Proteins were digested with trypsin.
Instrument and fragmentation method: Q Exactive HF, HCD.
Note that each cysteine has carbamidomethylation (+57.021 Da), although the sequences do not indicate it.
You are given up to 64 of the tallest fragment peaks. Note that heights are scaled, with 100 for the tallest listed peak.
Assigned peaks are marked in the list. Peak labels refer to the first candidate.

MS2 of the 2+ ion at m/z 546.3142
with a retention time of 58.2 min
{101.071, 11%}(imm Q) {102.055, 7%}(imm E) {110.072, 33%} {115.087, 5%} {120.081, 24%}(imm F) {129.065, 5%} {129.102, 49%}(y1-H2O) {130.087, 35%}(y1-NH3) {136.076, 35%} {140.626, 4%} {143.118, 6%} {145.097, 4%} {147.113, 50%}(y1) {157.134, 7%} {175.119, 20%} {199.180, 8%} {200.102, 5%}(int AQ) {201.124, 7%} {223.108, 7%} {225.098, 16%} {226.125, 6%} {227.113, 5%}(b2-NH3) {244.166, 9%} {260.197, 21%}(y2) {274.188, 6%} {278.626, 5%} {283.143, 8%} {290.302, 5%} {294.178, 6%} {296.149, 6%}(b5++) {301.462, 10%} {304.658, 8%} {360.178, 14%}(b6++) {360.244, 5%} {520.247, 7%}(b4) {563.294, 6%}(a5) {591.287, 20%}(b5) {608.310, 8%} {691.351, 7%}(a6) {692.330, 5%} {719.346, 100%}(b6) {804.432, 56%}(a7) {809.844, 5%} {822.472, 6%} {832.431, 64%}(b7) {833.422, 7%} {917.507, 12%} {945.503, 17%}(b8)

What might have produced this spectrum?
SREFAQIIK [fairly high, 95%]

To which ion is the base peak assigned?
At m/z 719.346: b6, corresponding to the first 6 residues (SREFAQ), charge 1+.

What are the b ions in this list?
b4, b5, b6, b7 and b8.